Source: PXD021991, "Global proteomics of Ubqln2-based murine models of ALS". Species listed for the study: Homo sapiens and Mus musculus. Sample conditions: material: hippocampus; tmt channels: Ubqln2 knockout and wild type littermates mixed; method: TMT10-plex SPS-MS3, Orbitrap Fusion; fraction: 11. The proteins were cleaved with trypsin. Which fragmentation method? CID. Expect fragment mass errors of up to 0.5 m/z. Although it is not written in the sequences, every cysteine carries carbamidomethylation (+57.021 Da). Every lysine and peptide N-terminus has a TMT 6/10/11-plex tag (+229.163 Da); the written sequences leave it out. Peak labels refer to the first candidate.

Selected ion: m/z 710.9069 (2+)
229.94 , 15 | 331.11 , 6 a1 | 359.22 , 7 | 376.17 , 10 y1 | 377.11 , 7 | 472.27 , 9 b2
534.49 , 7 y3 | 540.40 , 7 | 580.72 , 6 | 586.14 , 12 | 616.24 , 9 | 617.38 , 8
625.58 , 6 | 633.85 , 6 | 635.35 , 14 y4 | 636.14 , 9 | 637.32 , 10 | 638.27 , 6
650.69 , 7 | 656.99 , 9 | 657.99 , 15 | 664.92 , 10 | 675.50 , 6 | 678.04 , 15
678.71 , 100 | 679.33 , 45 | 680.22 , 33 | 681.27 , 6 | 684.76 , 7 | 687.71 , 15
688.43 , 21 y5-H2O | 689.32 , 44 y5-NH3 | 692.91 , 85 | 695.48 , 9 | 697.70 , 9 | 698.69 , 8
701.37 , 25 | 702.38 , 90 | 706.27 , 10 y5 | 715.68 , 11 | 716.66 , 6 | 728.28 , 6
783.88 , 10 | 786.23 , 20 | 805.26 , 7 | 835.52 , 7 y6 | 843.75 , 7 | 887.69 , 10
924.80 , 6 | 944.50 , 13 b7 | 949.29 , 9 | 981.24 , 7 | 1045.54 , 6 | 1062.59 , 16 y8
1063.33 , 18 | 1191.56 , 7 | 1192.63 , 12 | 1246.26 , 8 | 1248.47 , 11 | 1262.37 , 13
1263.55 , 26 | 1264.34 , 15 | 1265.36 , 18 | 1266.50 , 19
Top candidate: ELNEATGTK [near certain]
Monoisotopic mass: 1419.7975 Da | Mass error: +1.2 ppm | Share of listed intensity explained: 16% | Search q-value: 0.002 | Protein match: Reticulon-4 (Rtn4, Q99P72) | Organism: Mus musculus | Termini: one end was not made by the enzyme | Residues the ladder does not order: none